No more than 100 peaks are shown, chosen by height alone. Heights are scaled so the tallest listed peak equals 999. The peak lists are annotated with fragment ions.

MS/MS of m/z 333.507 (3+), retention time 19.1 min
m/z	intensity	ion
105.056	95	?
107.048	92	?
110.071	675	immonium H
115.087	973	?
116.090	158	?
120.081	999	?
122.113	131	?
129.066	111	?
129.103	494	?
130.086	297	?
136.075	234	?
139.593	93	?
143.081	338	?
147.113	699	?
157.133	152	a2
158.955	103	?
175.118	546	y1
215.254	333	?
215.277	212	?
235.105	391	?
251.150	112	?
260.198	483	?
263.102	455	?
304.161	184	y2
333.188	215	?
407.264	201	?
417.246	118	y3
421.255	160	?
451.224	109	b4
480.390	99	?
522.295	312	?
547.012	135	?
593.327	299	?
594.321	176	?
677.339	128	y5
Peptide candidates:
- ALHEMLER (confidence 98%)
Modifications: none | Molecular formula: C42H71N13O13S | Share of listed intensity explained: 19% | Bonds covered: 5 of 7 | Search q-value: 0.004 | From protein: Adenylate kinase (adk, P9WKF5) | Protein positions: 95-102 | Residues the ladder does not order: A1-H3

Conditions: Source species: Mycobacterium tuberculosis. Conditions of this sample: material: cells; medium: Middlebrook 7H9 with OADC; extract: whole-cell lysate, in-gel trypsin digest. The sample was digested using trypsin. MS used: Q Exactive.